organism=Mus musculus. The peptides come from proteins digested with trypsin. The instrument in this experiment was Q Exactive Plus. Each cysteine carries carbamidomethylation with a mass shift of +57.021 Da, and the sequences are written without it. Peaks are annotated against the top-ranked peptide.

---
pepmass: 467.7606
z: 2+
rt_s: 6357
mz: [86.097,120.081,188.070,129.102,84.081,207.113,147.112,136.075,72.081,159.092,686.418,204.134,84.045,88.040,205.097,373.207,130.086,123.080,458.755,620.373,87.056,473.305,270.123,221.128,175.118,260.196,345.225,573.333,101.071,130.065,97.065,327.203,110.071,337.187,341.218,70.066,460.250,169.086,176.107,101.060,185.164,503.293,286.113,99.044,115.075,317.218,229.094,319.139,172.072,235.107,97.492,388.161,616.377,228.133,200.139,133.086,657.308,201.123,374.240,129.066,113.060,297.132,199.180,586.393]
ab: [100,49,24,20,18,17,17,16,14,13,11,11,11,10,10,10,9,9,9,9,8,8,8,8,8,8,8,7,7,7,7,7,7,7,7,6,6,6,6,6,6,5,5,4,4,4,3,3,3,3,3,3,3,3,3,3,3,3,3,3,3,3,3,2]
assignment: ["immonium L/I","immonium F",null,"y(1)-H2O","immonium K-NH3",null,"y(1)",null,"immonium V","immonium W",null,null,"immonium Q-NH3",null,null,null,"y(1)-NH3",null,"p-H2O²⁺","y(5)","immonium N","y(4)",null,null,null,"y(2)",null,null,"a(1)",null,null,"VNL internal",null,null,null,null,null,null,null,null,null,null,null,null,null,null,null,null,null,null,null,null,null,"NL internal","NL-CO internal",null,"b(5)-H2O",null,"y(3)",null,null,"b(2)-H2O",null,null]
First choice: QWFVNLK
Reliability: firm
Other candidates: none in contention
Mods: none | Molecular formula: C46H67N11O10 | Theoretical neutral mass: 933.5072 Da | Mass error: -0.6 ppm | Share of listed intensity explained: 53% | Bond coverage: 5 of 6 | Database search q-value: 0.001 | Organism: Mus musculus | Stretches of unproven order: Q1-W2